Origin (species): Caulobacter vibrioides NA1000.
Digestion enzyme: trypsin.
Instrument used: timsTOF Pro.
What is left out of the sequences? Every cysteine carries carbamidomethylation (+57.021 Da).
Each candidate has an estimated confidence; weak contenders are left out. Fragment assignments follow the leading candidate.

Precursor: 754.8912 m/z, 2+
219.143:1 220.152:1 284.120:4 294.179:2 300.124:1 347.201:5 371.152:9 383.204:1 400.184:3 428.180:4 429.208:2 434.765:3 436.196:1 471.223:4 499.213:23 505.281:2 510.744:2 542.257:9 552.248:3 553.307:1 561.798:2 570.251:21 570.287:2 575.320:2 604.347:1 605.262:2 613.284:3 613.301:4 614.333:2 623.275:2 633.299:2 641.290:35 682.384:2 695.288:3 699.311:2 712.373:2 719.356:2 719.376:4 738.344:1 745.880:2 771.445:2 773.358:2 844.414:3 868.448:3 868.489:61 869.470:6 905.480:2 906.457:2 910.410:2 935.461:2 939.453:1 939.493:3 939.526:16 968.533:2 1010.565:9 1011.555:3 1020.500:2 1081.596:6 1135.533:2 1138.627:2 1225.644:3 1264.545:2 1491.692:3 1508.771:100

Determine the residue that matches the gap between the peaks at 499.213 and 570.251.
The gap comes to 71.038. The residue that fits is alanine (A), residue mass 71.037.

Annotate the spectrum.
y3 (347.201), y5 (575.320), y7 (771.445), y8 (868.489), y9 (939.526), y10 (1010.565), y11 (1081.596), y12 (1138.627), y13 (1225.644), y15++ (719.376), b3 (284.120), b4 (371.152), b5 (428.180), b6 (499.213), b7 (570.251), b8 (641.290), b9 (738.344), b7-H2O (552.248), b8-H2O (623.275), a5 (400.184), a6 (471.223), a7 (542.257), precursor-H2O++ (745.880), precursor (1508.771), internal PPV (294.179)

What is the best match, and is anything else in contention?
APDSGAAAPPVIDTAR
Reliability: near certain

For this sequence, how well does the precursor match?
By calculation the m/z is 754.8888, which means an error of +3.2 ppm.

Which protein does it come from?
Ferrous iron transport protein B (CCNA_00749, A0A0H3C5G5), residues 2 to 17.

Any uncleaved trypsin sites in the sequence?
Missed sites: 0.